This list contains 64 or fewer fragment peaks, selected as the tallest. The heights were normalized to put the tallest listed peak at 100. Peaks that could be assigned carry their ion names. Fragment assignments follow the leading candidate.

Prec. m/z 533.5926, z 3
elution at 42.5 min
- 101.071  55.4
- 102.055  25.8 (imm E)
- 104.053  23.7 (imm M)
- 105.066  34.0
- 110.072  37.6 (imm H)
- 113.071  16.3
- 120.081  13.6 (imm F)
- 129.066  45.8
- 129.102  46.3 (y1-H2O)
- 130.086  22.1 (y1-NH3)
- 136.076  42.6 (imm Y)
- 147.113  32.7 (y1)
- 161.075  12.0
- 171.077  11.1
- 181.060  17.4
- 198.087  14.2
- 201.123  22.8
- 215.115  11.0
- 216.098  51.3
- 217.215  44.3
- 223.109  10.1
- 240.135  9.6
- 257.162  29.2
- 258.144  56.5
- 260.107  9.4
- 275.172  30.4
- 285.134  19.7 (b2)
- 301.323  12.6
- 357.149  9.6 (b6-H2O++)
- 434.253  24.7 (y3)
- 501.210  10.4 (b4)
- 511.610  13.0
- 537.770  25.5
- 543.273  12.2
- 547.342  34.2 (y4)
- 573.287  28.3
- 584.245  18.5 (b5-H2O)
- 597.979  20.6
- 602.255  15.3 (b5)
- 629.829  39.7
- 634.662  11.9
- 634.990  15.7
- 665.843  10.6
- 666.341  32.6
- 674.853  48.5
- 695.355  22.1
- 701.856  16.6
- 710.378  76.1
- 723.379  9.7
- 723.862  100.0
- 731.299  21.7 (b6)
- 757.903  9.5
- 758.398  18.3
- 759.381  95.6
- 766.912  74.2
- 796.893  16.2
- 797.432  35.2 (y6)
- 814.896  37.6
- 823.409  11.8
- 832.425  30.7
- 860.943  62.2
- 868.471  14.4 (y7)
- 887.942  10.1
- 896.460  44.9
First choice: HFSETEASYIMRK
Probability: 99%
Next best: none close
Modifications: none
Monoisotopic mass: 1597.7559 Da
Mass error: +0.1 ppm
Share of listed intensity explained: 24%
Source protein: Ribosomal protein S6 kinase alpha-5 (Rps6ka5, Q8C050)
Position in protein: 579-591
Taxon: Mus musculus
Observed mass: 1597.756 Da

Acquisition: Sample from Mus musculus. Experimental condition: strain: C57BL/10J; extract: SDS lysate, MED FASP LysC and trypsin digest. The digesting enzyme was trypsin. Precursors were fragmented using HCD; instrument: Q Exactive HF.